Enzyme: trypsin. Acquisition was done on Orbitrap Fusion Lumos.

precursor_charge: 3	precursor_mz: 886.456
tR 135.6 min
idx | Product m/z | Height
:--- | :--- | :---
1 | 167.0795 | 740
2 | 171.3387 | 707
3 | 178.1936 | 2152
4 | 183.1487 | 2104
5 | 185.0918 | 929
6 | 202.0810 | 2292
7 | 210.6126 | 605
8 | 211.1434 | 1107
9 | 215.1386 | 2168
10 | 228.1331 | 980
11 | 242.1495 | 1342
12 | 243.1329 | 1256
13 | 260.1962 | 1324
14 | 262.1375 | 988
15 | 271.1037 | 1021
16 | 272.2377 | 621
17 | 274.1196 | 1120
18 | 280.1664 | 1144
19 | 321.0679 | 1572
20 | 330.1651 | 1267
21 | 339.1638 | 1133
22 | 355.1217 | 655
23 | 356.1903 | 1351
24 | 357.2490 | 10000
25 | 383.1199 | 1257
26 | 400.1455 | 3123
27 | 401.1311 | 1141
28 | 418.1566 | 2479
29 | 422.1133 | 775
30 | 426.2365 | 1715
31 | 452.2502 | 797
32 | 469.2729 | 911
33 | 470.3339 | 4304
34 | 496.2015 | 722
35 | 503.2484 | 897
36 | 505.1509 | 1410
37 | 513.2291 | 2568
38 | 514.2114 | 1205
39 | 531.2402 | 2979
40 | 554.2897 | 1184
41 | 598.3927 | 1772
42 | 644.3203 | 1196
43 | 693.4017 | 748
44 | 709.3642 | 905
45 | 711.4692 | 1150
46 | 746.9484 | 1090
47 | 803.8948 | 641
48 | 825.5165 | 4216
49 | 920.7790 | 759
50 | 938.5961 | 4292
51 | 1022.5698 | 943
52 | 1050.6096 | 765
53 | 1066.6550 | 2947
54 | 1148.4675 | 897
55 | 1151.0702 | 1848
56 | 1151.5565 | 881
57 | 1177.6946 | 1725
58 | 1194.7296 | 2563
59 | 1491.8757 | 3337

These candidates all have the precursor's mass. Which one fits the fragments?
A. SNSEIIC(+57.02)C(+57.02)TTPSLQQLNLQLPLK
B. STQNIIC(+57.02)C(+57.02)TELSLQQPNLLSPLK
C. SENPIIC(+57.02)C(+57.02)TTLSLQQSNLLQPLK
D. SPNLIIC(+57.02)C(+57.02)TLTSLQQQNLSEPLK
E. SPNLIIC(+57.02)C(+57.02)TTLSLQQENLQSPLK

A fits best. How many b and y ions match? 14 for A, 2 for B, 5 for C, 3 for D and 3 for E.

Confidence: 0.99
Assignments: 167.0795 [internal PS-H2O]; 183.1487 [internal LP-CO]; 185.0918 [internal PS]; 202.0810 [b2]; 211.1434 [internal LP]; 215.1386 [internal EI-CO]; 228.1331 [internal LN]; 242.1495 [internal LQ]; 243.1329 [internal EI]; 260.1962 [y2]; 271.1037 [b3-H2O]; 274.1196 [internal IC(+57.02)]; 321.0679 [internal C(+57.02)C(+57.02)]; 330.1651 [internal SEI]; 356.1903 [internal QLN]; 357.2490 [y3]; 400.1455 [b4-H2O]; 401.1311 [b4-NH3]; 418.1566 [b4]; 422.1133 [internal C(+57.02)C(+57.02)T]; 426.2365 [internal PSLQ]; 469.2729 [internal QLNL]; 470.3339 [y4]; 503.2484 [a5]; 513.2291 [b5-H2O]; 514.2114 [b5-NH3]; 531.2402 [b5]; 554.2897 [internal PSLQQ]; 598.3927 [y5]; 644.3203 [b6]; 711.4692 [y6]; 825.5165 [y7]; 938.5961 [y8]; 1066.6550 [y9]; 1148.4675 [b10-H2O]; 1177.6946 [y10-NH3]; 1194.7296 [y10]; 1491.8757 [y13]